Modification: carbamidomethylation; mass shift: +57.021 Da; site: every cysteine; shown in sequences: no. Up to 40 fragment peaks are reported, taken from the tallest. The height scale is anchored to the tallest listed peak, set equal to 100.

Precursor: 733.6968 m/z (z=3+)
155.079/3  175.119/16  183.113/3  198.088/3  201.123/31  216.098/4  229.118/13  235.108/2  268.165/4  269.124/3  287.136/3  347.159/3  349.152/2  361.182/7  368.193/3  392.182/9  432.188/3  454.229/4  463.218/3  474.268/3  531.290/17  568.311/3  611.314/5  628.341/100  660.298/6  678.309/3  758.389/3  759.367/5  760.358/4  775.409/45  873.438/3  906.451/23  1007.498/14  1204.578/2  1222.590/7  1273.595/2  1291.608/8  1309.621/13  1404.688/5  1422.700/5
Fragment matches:
175.119  y1 +R
361.182  y3 +AD
474.268  y4 +I
531.290  y5 +G
628.341  y6 +P
775.409  y7 +F
906.451  y8 +M
1007.498  y9 +T
1222.590  y12 +GGT
1309.621  y13 +S
1422.700  y14 +L
229.118  b2 +DL
392.182  b3 +Y
463.218  b4 +A
678.309  b6 +NT
611.314  y6-NH3
758.389  y7-NH3
1204.578  y12-H2O
1291.608  y13-H2O
1404.688  y14-H2O
660.298  b6-H2O
759.367  b7-H2O
760.358  b7-NH3
873.438  b8-NH3
201.123  a2
198.088  int(NT-H2O)
216.098  int(NT)
235.108  int(YA)
268.165  int(PGI)
269.124  int(ANT-H2O)
287.136  int(ANT)
349.152  int(YAN)
454.229  int(PGIAD)
Leading candidate: DLYANTVLSGGTTMFPGIADR
Confidence: 0.99
Molecular formula: C96H151N25O32S | Theoretical neutral mass: 2198.0678 Da | Bonds covered: 15 of 20 | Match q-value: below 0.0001 | Residues whose order the peaks leave open: D1-L2, N5-T6, G10-T12, A19-D20

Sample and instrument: Sample: Schistosoma mansoni. The sample: material: esophageal fragment; time: adult, 45 days after mouse infection. Cleavage enzyme: trypsin.